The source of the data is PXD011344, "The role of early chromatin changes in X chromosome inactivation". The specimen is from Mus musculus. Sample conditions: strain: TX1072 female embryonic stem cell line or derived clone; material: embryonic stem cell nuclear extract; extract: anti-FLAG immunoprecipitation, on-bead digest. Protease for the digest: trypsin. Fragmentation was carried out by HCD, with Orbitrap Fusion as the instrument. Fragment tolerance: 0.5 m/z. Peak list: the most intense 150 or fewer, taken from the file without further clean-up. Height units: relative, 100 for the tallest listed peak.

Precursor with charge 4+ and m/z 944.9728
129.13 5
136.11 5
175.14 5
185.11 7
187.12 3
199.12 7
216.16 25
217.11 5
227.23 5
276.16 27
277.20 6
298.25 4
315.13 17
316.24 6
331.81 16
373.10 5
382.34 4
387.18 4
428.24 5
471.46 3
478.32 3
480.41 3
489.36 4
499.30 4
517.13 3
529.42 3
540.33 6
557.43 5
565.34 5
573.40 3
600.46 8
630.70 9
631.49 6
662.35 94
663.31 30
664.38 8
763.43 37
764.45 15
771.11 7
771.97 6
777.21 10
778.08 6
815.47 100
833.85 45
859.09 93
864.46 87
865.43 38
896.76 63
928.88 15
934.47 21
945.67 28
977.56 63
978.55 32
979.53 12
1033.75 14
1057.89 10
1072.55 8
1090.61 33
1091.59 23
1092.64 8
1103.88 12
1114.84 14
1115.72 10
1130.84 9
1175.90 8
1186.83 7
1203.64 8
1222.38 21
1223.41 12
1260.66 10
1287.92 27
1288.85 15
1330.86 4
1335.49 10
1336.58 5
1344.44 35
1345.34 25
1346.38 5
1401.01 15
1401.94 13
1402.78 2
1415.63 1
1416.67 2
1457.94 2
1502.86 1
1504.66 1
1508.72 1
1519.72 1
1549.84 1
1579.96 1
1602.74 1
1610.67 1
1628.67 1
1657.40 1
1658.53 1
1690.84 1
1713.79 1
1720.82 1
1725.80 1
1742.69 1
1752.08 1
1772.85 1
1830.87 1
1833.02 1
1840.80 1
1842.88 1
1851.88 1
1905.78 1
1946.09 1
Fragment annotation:
175.14 y1
199.12 b2-NH3
216.16 b2
276.16 y2
298.25 b3-NH3
315.13 b3
331.81 y6^2
382.34 y7^2
428.24 b4
478.32 y4
489.36 y9^2
529.42 a5
540.33 b5-NH3
557.43 b5
565.34 y5
573.40 b10^2
630.70 b11^2
662.35 y6
663.31 y6+i
763.43 y7
764.45 y7+i
777.21 b20^3
815.47 b7-NH3 or b21^3
859.09 b22^3
864.46 y8
865.43 y8+i
896.76 b23^3
934.47 b24^3
977.56 y9
978.55 y9+i
1072.55 y10-H2O
1090.61 y10
1091.59 y10+i
1114.84 b19^2
1203.64 y11
1222.38 b21^2
1260.66 b11
1287.92 b22^2
1335.49 b23-H2O^2 or b23-NH3^2
1344.44 b23^2
1401.01 b24^2
1502.86 b13
1549.84 y14
Best match: SQVIEKFEALDIEKAEHMETNMLILTTPSSDTR
Match probability: 99%
PTMs: none; Chemical formula: C162H266N42O57S2; Calculated mass: 3775.8648 Da; Intensity explained: 73%; Bond coverage: 20 of 32; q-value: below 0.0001; Observed mass: 3775.862 Da; Order not shown by the fragments: S1-Q2, K6-L10, I12-E13, K14-E19, S30-D31